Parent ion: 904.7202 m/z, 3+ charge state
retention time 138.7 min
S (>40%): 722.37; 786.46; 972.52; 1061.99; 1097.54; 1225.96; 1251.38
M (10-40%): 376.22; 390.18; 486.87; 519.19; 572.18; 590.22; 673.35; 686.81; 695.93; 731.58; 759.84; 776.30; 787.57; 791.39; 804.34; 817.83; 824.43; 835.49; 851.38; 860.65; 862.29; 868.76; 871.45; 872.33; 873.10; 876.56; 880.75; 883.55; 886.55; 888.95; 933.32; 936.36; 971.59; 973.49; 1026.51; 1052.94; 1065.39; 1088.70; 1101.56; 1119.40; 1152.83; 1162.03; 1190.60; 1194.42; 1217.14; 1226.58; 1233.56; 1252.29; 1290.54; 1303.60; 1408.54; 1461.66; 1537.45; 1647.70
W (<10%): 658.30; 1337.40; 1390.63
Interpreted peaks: y4 (390.18), y5 (519.19), y6-H2O or b3 (572.18), y6 (590.22), b4 (673.35), b11-H2O(2+) (722.37), b11(2+) (731.58), b12(2+) (759.84), y8 (776.30), b5 (786.46), b5 isotope (787.57), b13(2+) (824.43), b14(2+) (888.95), y9 (936.36), b6 (972.52), b6 isotope (973.49), b16(2+) (1026.51), b17-H2O(2+) (1052.94), b17(2+) (1061.99), y10 (1065.39), b18-H2O(2+) (1088.70), b18(2+) (1097.54), b7 (1101.56), b19(2+) (1162.03), b20(2+) (1190.60), y11 (1194.42), b21-H2O(2+) (1217.14), b21(2+) (1225.96), y12 (1251.38), y12 isotope (1252.29), b22(2+) (1290.54), b9 (1303.60), b10 (1390.63), b11 (1461.66), b13 (1647.70)
Call: (tmt)-DNLTLWT(fo)SDSAGEEC(cam)DAAEGAEN
Posterior probability: 60%
Could also be: (tmt)-DNLTLWTS(fo)DSAGEEC(cam)DAAEGAEN - 25%; (tmt)-DNLTLWTSDS(fo)AGEEC(cam)DAAEGAEN - 5%
Protein: 14-3-3 protein theta (YWHAQ, P27348); Precursor neutral mass: 2711.139 Da

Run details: Sample organism: Homo sapiens. Recorded for this sample: run type: fraction series; strain: Jurkat; material: cells; health: T-cell acute lymphoblastic leukemia cell line; time: 4 hours; tmt channels: vehicle (DMSO) x3, ALV1 1 µM, ALV2 1 µM; fraction: 4. Digestion: trypsin. The measurements used Orbitrap Fusion Lumos as the mass spectrometer and CID for fragmentation. Expect fragment mass errors of up to 0.5 m/z.